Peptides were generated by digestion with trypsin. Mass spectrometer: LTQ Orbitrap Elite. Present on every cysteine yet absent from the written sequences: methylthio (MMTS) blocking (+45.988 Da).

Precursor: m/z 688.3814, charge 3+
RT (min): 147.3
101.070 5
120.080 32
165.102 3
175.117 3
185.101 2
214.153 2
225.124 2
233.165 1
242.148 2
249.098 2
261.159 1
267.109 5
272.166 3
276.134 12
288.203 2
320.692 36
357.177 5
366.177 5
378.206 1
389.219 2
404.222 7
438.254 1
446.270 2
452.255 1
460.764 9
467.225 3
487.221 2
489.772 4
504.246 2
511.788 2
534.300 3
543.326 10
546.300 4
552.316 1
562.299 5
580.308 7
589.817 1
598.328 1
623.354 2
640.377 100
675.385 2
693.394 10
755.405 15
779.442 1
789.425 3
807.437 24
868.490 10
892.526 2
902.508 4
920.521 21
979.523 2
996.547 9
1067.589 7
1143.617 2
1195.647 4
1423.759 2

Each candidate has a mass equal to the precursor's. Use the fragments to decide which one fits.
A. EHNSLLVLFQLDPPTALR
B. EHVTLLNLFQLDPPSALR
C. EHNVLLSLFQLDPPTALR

B.

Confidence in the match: near certain
Ion assignments: [(640.377, "y6"), (320.692, "y6^2"), (120.080, "immonium F"), (807.437, "b7"), (920.521, "b8"), (755.405, "y7"), (276.134, "int FQ"), (543.326, "y5"), (868.490, "y8"), (693.394, "b6"), (996.547, "y9"), (460.764, "b8^2"), (1067.589, "b9"), (580.308, "b5"), (404.222, "b7^2"), (101.070, "immonium Q"), (366.177, "b3"), (357.177, "int QLD"), (562.299, "b5-H2O"), (267.109, "b2"), (489.772, "y9-H2O^2"), (1195.647, "b10"), (902.508, "b8-H2O"), (272.166, "y5^2"), (534.300, "b9^2"), (467.225, "b4"), (789.425, "b7-H2O"), (175.117, "y1"), (389.219, "int LFQ"), (623.354, "y6-NH3"), (446.270, "y4"), (1143.617, "y10"), (504.246, "int FQLD"), (979.523, "y9-NH3"), (242.148, "int QL"), (892.526, "a8"), (288.203, "y2"), (249.098, "b2-H2O"), (1423.759, "b12"), (675.385, "b6-H2O"), (233.165, "int LF-CO"), (779.442, "a7"), (261.159, "int LF"), (452.255, "b8-NH3^2"), (552.316, "a5"), (378.206, "y7^2"), (598.328, "b10^2"), (589.817, "b10-NH3^2")]